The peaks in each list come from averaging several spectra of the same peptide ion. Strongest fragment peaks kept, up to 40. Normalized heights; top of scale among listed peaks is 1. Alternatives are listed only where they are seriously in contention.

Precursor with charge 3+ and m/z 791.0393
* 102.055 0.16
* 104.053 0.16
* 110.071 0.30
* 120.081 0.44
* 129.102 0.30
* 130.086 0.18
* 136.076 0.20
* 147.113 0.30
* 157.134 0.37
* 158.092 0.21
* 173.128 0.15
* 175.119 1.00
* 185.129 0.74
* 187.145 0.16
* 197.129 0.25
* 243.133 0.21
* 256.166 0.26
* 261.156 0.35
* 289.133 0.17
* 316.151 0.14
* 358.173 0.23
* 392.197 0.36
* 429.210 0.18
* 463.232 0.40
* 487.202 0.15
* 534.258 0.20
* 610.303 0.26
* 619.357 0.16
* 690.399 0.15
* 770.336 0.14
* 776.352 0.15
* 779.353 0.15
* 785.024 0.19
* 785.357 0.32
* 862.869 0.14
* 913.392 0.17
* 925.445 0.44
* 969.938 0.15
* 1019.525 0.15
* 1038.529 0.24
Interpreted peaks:
175.119 y1
619.357 y5
690.399 y6
1019.525 y10
158.092 y1-NH3
289.133 y2-NH3
785.024 precursor-H2O+++
785.357 precursor-NH3+++
104.053 Imm-M
120.081 Imm-F
Proposed peptide: ELTTVM(+15.99)SNSFGFGGTNATLVMR, carrying a sodium ion in place of a proton (+21.982 Da) at an undetermined site (confidence 60%); else other (confidence 40%)

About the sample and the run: Organism: Escherichia coli. These are HCD spectra.